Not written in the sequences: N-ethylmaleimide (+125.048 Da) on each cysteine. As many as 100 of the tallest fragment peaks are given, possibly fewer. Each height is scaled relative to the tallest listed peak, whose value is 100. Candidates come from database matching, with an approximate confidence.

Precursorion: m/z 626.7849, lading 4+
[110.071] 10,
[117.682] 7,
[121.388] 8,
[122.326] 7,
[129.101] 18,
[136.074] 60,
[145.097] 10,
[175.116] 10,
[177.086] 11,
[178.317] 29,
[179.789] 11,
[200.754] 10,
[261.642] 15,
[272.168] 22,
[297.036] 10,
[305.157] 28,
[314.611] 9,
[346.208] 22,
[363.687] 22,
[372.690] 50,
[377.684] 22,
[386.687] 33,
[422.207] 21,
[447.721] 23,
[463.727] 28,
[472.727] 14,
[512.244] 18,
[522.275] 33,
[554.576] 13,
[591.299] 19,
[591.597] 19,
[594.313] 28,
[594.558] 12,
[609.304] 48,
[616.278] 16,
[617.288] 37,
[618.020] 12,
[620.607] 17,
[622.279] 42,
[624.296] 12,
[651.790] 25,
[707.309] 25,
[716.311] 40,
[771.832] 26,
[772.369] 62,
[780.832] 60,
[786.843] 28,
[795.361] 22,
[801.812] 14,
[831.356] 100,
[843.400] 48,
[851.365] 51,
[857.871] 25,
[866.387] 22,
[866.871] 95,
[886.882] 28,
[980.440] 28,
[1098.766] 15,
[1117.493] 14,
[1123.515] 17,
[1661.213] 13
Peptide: RHLDSYATEEANHNAGNYDAQK [very high]
Modifications: none
Formula: C104H154N34O39
Error: -0.3 ppm
Intensity explained: 66%
Backbone bonds with an ion: 14 of 21
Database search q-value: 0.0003
Order taken from the database: R1-D4, G16-N17, Y18-D19, A20-K22
Annotation: y3 = 346.208, y5 = 624.296, y7 = 795.361, y8 = 866.387, y9 = 980.440, y10 = 1117.493, y11++ = 616.278, y12++ = 651.790, y13++ = 716.311, y14++ = 780.832, y15++ = 831.356, y15+++ = 554.576, y16++ = 866.871, b4 = 522.275, b4++ = 261.642, b5 = 609.304, b5++ = 305.157, b6 = 772.369, b6++ = 386.687, b7 = 843.400, b7++ = 422.207, b8++ = 472.727, y1-H2O = 129.101, y13-H2O++ = 707.309, y14-H2O++ = 771.832, y16-H2O++ = 857.871, b5-H2O = 591.299, b6-H2O++ = 377.684, b8-H2O++ = 463.727, p-H2O++++ = 622.279, imm. H = 110.071, imm. Y = 136.074

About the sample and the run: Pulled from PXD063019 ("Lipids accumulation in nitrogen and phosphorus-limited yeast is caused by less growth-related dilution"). Species listed for the study: Yarrowia lipolytica and Rhodotorula toruloides. Experimental condition: strain: IFO0880; material: cells; method: label-free data-dependent acquisition, Orbitrap Fusion Lumos. The proteins were cleaved with trypsin. MS/MS fragmentation: HCD.